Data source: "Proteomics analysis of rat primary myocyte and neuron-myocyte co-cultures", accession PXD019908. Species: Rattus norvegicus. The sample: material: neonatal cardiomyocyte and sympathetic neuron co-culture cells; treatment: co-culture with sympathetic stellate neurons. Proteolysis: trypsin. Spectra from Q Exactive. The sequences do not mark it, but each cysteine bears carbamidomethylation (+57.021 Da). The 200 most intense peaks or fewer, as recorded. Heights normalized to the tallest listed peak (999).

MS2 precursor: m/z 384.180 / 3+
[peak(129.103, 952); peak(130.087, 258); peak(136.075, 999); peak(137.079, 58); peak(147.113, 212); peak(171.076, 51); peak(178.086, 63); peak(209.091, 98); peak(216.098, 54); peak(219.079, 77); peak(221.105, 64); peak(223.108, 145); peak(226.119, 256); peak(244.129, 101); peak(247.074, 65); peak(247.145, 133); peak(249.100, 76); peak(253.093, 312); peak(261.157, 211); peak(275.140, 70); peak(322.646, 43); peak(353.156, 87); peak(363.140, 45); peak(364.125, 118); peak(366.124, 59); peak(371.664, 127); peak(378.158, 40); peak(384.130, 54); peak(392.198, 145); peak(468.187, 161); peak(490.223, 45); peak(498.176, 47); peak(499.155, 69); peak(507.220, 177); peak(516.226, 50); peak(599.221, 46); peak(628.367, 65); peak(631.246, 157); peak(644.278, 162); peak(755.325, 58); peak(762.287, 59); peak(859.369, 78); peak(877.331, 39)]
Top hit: KYSQHDMNK [0.99]
Chemical formula: C48H75N15O16S | Monoisotopic mass: 1149.5237 Da | Bond coverage: 6 of 8 | Protein match: Annexin A1 (Anxa1, P07150) | Location: 242-250
Fragment ions: y(1) at 147.113 | y(2) at 261.157 | y(3) at 392.198 | y(4) at 507.220 | y(5) at 644.278 | y(5)(2+) at 322.646 | y(7) at 859.369 | y(1)-18 at 129.103 | y(1)-17 at 130.087 | y(2)-17 at 244.129 | y(6)-17 at 755.325 | y(6)-17(2+) at 378.158 | b(2)-17 at 275.140 | b(6)-17(2+) at 371.664 | int(SQ) at 216.098 | int(DM-28) at 219.079 | int(DM) at 247.074 | int(HD) at 253.093 | int(SQH) at 353.156 | int(SQHD) at 468.187 | int(HDMN) at 498.176 | immonium Y at 136.075 | immonium Y isotope at 137.079